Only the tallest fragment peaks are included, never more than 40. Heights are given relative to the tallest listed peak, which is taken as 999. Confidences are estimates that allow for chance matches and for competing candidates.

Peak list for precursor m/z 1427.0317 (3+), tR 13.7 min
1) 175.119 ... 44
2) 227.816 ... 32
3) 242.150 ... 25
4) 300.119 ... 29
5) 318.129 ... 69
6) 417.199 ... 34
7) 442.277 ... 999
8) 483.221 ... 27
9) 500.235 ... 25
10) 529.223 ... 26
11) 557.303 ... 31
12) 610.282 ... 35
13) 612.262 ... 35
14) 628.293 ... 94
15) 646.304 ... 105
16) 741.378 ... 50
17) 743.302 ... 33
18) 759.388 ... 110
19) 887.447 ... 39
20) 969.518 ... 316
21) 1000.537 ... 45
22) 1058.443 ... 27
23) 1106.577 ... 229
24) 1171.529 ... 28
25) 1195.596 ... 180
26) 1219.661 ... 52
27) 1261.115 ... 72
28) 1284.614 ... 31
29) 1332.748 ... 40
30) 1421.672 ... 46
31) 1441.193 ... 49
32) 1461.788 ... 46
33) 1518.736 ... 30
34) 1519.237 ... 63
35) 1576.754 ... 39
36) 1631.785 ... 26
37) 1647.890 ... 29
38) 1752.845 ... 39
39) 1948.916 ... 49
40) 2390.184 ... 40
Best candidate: TTDVTGAIQLQDGVEMVMPGDNVEMSVELIHPIAMDPGLR
Probability correct: 0.90
Modified residues: none; Elemental formula: C182H300N48O62S4; Monoisotopic mass: 4278.0681 Da; Error: +1.2 ppm; Share of listed intensity explained: 86%; Bond coverage: 18 of 39; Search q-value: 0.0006; Measured neutral mass: 4278.073 Da; Residues whose order the peaks leave open: T1-D3, T5-A7, Q11-D12, G13-V17, P19-M25, S26-V27, P32-M35, P37-L39
Marked peaks: 175.119 y_1, 242.150 int. IQ, 300.119 b_3-H2O, 318.129 b_3, 417.199 b_4, 442.277 y_4, 483.221 int. PGDNV, 500.235 b_5-H2O, 557.303 y_5, 612.262 int. PGDNVE, 628.293 b_7-H2O, 646.304 b_7, 741.378 b_8-H2O, 759.388 b_8, 887.447 b_9, 969.518 y_9, 1000.537 b_10, 1106.577 y_10, 1195.596 y_22++, 1219.661 y_11, 1261.115 y_23++, 1332.748 y_12, 1461.788 y_13, 1518.736 y_28++, 1519.237 y_28++ 13C, 1647.890 y_15, 2390.184 y_22

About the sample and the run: The proteins had been digested by trypsin. Spectra were acquired on Orbitrap Exploris 240.